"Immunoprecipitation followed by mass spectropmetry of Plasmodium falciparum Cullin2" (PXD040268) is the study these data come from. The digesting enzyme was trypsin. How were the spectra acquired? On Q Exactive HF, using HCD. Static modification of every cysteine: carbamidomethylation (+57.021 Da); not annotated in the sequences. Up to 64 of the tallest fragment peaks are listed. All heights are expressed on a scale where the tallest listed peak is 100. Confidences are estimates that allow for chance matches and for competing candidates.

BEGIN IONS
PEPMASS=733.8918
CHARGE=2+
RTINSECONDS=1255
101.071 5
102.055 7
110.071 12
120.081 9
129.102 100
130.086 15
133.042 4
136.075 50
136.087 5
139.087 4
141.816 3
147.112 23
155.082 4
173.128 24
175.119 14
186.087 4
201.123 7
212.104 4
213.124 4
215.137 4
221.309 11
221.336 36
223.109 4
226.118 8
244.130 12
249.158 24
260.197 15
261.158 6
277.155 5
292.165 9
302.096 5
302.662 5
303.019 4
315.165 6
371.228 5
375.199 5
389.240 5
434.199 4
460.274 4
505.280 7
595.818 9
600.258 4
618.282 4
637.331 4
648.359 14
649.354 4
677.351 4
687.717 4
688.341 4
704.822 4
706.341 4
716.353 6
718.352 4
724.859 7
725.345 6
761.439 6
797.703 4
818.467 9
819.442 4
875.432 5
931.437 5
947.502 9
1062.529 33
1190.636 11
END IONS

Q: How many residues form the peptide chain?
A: Length: 13 residues.

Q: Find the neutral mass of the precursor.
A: With 1.00728 as the proton mass, (m/z − 1.00728) × 2 = 1465.769 Da.

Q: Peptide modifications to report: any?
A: No, nothing to report.

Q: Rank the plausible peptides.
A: LYKDEGISTAELK
P(correct): 99%

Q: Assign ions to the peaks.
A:
- 102.055: Imm-E
- 129.102: y1-H2O
- 130.086: y1-NH3
- 136.075: Imm-Y
- 147.112: y1
- 249.158: a2
- 260.197: y2
- 277.155: b2
- 302.096: internal DEG
- 371.228: y3-H2O
- 389.240: y3
- 460.274: y4
- 595.818: y11^2+
- 648.359: y6
- 677.351: y12^2+
- 688.341: b6-H2O
- 706.341: b6
- 761.439: y7
- 818.467: y8
- 947.502: y9
- 1062.529: y10
- 1190.636: y11

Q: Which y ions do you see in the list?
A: y1, y2, y3, y4, y6, y7, y8, y9, y10, y11 and y12.

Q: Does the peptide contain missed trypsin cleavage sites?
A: After K3; 1 in total.

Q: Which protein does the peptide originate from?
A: Myosin-A (MyoA, Q8IDR3), residues 508 to 520.